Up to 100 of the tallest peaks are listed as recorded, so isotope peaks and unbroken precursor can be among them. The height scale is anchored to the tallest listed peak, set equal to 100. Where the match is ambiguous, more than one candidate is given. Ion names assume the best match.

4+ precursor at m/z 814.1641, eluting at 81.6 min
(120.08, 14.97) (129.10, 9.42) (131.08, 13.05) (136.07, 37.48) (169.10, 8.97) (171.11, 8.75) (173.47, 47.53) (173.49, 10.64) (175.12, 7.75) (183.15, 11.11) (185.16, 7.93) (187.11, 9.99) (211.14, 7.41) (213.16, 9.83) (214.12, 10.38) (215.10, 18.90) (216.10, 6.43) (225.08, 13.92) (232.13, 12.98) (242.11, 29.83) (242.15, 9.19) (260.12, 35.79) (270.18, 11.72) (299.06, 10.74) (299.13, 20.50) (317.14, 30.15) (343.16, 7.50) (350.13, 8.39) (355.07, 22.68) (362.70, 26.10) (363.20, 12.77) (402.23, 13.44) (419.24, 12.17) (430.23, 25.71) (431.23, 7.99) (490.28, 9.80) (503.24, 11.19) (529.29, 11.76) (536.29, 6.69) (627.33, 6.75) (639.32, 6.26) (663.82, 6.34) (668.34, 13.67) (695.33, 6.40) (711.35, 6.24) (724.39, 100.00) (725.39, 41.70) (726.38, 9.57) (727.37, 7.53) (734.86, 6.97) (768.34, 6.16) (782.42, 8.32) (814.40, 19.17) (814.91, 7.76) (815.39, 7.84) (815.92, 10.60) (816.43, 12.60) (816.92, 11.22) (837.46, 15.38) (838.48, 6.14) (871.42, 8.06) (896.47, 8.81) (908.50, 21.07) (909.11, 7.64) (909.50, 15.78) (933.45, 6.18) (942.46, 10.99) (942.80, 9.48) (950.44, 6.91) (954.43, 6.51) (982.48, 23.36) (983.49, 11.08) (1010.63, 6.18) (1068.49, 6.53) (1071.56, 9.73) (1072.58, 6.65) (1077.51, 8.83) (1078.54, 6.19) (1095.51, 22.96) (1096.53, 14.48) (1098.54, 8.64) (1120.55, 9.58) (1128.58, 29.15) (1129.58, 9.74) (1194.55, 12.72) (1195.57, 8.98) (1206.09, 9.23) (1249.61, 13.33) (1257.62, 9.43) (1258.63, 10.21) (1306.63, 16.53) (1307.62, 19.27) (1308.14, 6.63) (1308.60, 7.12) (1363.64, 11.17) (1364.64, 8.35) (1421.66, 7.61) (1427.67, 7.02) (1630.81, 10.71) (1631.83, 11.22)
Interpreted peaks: y1 +R (175.12) | y3 +IM (419.24) | y4 +A (490.28) | y5 +H (627.33) | y6 +P (724.39) | y6(2+) (362.70) | y7 +L (837.46) | y8 +A (908.50) | y9 +Y (1071.56) | y9(2+) (536.29) | y10 +G (1128.58) | y11 +E (1257.62) | y14 +PIY (1630.81) | y14(2+) (815.92) | y24(2+) (1306.63) | y24(3+) (871.42) | y25(3+) +L (909.11) | b2 +(+57.02)-TT (260.12) | b3 +G (317.14) | b4 +I (430.23) | b5 +V (529.29) | y17-17(2+) (982.48) | b2-18 (242.11) | b3-18 (299.13) | a1 (131.08) | a2 (232.13) | a4 (402.23) | internal GI (171.11) | internal PI-28 (183.15) | internal IV-28 (185.16) | internal PI (211.14) | internal IV (213.16) | internal NV (214.12) | internal GIV (270.18) | internal YEG (350.13) | imm Y (136.07) | y6(2+) 13C (363.20) | b4 13C (431.23) | y6 13C (725.39) | y8 13C (909.50) | y10 13C (1129.58) | y11 13C (1258.63)
Shortlist:
- (+57.02)-TTGIVLDSGDGVTHNVPIYEGYALPHAIMR	75%
- other	25%

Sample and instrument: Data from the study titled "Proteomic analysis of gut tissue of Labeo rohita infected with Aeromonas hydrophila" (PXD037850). The sample originates from Labeo rohita. Sample conditions: material: intestine tissue; treatment: vehicle (PBS injection); time: 48 hours post infection. Digestion: trypsin. The peptide ions were fragmented by HCD; the mass spectrometer was Orbitrap Fusion.